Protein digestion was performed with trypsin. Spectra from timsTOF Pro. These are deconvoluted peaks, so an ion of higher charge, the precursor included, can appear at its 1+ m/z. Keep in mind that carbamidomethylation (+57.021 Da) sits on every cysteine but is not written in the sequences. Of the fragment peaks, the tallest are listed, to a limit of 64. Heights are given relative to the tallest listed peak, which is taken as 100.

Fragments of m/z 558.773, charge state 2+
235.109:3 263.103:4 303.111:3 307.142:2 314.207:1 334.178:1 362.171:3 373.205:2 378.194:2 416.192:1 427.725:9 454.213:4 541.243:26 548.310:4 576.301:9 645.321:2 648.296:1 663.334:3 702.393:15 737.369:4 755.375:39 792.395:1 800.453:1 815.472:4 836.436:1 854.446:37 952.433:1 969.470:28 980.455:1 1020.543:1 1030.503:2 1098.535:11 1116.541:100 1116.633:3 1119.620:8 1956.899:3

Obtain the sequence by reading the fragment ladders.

For precursor m/z 558.773 and charge 2+: neutral mass 1115.531 Da.

y series, C-terminal end first, starting from the mass of water plus a proton (19.018):
y2 307.142: +288.124 = possibly C(+57.02) + K
y3 454.213: +147.071 = F
y4 541.243: +87.030 = S
y? 755.375: +214.132 = possibly L/I + T
y? 854.446: +99.071 = V
y? 969.470: +115.024 = D
The last y ion falls 147.07 short of MH+, which corresponds to F

The b series goes from the N-terminus, and its starting value is a proton (1.007):
b2 263.103: +262.096 = possibly D + F, or M + M
b3 362.171: +99.068 = V
b? 576.301: +214.130 = possibly L/I + T
b? 663.334: +87.033 = S
From: last b ion; to: whole peptide (MH+ - H2O); difference: 435.19 = a gap (residues unknown)

Result: FDV(214.130 Da)SF(288.124 Da), incomplete where a mass is shown.

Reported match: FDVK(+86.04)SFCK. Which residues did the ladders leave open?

K(+86.04) weighs 214.132, for the gap of 214.130.
C(+57.02)K weighs 288.126, for the gap of 288.124.
The peptide's calculated mass is 1115.532 Da.

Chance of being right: 0.90
Identified fragments:
235.109  a2
263.103  b2
307.142  y2
314.207  int(VK(+86.04))
334.178  a3
362.171  b3
378.194  y5 2+
427.725  y6 2+
454.213  y3
541.243  y4
548.310  a4
576.301  b4
645.321  b5-H2O
663.334  b5
737.369  y5-H2O
755.375  y5
792.395  b6-H2O
836.436  y6-H2O
854.446  y6
969.470  y7
1116.541  p